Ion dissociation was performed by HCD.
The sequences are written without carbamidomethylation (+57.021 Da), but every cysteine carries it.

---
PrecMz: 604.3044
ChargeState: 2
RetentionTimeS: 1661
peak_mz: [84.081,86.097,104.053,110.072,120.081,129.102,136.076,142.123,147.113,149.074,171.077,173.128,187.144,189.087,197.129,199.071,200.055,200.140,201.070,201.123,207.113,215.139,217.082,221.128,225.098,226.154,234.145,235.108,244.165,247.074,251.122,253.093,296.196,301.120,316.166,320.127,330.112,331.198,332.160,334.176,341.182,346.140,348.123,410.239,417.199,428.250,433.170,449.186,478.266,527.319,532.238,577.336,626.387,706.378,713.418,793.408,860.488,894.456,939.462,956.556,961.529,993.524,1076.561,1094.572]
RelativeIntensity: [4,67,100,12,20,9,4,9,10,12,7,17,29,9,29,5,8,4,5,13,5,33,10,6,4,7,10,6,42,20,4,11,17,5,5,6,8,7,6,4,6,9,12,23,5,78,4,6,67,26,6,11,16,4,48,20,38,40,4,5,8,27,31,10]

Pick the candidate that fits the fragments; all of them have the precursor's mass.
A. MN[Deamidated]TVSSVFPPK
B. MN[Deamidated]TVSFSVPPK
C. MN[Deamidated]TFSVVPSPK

C - MN[Deamidated]TFSVVPSPK. How many b and y ions match? 7 for A, 8 for B and 12 for C.

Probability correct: 99%
Explained peaks: imm(K-17) (84.081), imm(M) (104.053), imm(F) (120.081), y1-18 (129.102), y1 (147.113), internal N[Deamidated]T-28 (189.087), internal VP (197.129), internal N[Deamidated]T-18 (199.071), internal FS-28 (207.113), internal N[Deamidated]T (217.082), y2-18 (226.154), internal FS (235.108), y2 (244.165), b2 (247.074), internal VVP (296.196), internal FSV-18 (316.166), a3 (320.127), b3-18 (330.112), y3 (331.198), internal FSV (334.176), b3 (348.123), y4-18 (410.239), y4 (428.250), y5 (527.319), y6 (626.387), y7 (713.418), y8 (860.488), y9 (961.529), y10 (1076.561)